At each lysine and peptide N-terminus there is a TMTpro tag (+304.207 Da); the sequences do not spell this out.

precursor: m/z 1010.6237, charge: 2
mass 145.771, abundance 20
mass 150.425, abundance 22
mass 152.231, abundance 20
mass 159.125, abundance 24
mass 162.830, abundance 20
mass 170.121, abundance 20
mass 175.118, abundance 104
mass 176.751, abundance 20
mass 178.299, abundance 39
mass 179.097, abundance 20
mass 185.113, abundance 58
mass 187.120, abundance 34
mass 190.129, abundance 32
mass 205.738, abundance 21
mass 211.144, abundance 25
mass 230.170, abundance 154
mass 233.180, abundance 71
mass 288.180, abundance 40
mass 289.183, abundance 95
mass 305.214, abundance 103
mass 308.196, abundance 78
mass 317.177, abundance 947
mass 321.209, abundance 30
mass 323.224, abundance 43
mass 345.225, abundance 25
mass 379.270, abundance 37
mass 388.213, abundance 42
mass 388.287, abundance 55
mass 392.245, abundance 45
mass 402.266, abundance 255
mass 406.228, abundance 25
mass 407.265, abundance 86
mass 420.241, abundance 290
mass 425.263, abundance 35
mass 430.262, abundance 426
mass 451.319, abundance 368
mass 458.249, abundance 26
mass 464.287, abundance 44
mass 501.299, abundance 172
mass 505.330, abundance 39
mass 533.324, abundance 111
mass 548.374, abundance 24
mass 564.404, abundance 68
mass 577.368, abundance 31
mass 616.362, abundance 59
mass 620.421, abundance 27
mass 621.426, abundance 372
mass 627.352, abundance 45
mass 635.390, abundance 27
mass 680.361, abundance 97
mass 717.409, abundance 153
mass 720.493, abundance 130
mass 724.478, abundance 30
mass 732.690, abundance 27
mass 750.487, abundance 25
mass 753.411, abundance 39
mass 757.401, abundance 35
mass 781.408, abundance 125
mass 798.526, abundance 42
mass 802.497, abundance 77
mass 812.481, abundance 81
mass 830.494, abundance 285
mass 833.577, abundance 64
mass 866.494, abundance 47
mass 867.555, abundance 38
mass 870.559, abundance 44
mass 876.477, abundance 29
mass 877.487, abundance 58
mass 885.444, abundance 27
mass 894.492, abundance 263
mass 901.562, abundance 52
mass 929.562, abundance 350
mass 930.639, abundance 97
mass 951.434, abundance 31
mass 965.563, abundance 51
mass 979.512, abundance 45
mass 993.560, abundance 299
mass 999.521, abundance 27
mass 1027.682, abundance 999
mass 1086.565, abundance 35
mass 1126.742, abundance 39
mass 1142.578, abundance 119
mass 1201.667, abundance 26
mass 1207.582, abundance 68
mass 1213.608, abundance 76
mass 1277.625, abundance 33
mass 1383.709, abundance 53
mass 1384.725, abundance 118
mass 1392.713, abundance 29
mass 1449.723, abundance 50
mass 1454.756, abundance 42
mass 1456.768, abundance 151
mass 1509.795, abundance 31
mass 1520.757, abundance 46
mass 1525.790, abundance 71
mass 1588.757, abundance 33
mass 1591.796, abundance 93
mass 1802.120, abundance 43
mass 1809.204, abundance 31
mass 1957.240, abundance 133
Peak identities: {"whole tag": 305.21, "internal PPL": 308.20, "a_1": 392.25, "internal LVPP": 407.27, "b_1": 420.24, "y_1": 451.32, "internal PPLVG": 464.29, "a_2": 505.33, "b_2": 533.32, "y_2": 564.40, "internal PPLVGL": 577.37, "b_3-CH4SO": 616.36, "y_9 2+": 620.42, "y_3": 621.43, "b_3": 680.36, "b_4-CH4SO": 717.41, "y_4": 720.49, "a_4": 753.41, "b_4": 781.41, "b_5-CH4SO": 830.49, "y_5": 833.58, "a_5": 866.49, "b_5-H2O": 876.48, "b_5": 894.49, "b_6-CH4SO": 929.56, "a_6": 965.56, "b_6": 993.56, "y_7": 1027.68, "y_8": 1126.74}
Candidates: {"DLM(+15.99)TLVPPLVGLK": "99%"}
Modified residues: oxidation on M3
Molecular formula: C81[13C]14H164N16[15N]4O24S
Theoretical neutral mass: 2019.2299 Da
Precursor error: +1.5 ppm
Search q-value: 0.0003
From protein: Solute carrier family 41 member 3 (Slc41a3, Q921R8)
Organism: Mus musculus
Residues the ladder does not order: none

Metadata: The material is from Mus musculus. The digestion used trypsin. The data come from Orbitrap Fusion Lumos.